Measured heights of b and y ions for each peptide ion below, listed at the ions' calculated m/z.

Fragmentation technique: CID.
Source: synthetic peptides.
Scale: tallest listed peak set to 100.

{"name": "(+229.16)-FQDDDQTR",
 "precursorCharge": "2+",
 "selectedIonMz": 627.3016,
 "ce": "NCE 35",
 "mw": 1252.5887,
 "mz": [276.1666, 317.6432, 377.2386, 404.2252, 505.2972, 519.2521, 620.3242, 634.2791, 735.3511, 749.3060, 850.3781, 877.3646, 978.4366, 1079.4843],
 "I": [3, 1, 11, 86, 11, 74, 72, 30, 79, 7, 100, 9, 16, 11],
 "ann": ["y2", "y5^2", "b1", "y3", "b2", "y4", "b3", "y5", "b4", "y6", "b5", "y7", "b6", "b7"]}

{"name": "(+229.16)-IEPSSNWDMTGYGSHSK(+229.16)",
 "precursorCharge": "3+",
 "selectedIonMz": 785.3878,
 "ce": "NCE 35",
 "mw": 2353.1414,
 "mz": [376.2757, 454.2454, 463.3078, 472.2969, 482.7561, 533.2800, 598.8002, 600.3667, 656.3817, 687.3987, 743.4137, 744.4202, 749.3533, 857.4566, 907.4835, 941.9332, 946.4277, 964.5049, 989.9438, 1043.5359, 1065.5526, 1158.5629, 1289.6034],
 "I": [27, 7, 33, 33, 13, 7, 27, 20, 7, 27, 20, 100, 27, 13, 7, 20, 7, 20, 7, 7, 13, 27, 7],
 "ann": ["y1", "y6^2", "y2", "b2", "y7^2", "y8^2", "y9^2", "y3", "b4", "y4", "b5", "y5", "y11^2", "b6", "y6", "y15^2", "b15^2", "y7", "b16^2", "b7", "y8", "b8", "b9"]}

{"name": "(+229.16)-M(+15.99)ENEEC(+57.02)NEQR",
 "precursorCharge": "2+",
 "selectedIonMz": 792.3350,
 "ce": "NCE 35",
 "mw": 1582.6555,
 "mz": [303.1775, 353.6505, 377.2056, 432.2201, 506.2482, 546.2631, 620.2911, 706.2937, 749.3337, 835.3363, 878.3763, 964.3789, 1038.4070, 1078.4218, 1152.4500, 1207.4644, 1281.4924, 1409.5510],
 "I": [96, 4, 11, 7, 28, 17, 20, 100, 41, 96, 70, 24, 24, 94, 13, 43, 89, 26],
 "ann": ["y2", "y5^2", "b1", "y3", "b2", "y4", "b3", "y5", "b4", "y6", "b5", "y7", "b6", "y8", "b7", "y9", "b8", "b9"]}

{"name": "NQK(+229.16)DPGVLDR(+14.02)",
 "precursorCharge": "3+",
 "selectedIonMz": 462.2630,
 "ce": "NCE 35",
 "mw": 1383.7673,
 "mz": [189.1346, 209.1264, 243.1088, 300.6870, 304.1616, 335.6978, 358.2004, 393.2112, 406.7268, 417.2456, 435.2375, 484.7718, 516.3140, 541.3138, 571.8402, 573.3355, 598.8273, 600.3667, 670.3882, 715.3936, 785.4152],
 "I": [10, 3, 14, 23, 4, 99, 100, 4, 7, 32, 10, 30, 7, 4, 34, 17, 4, 3, 92, 36, 12],
 "ann": ["y1", "y3^2", "b2", "b3^2", "y2", "y6^2", "b4^2", "y7^2", "b5^2", "y3", "b6^2", "b7^2", "y4", "b8^2", "y8^2", "y5", "b9^2", "b3", "y6", "b4", "y7"]}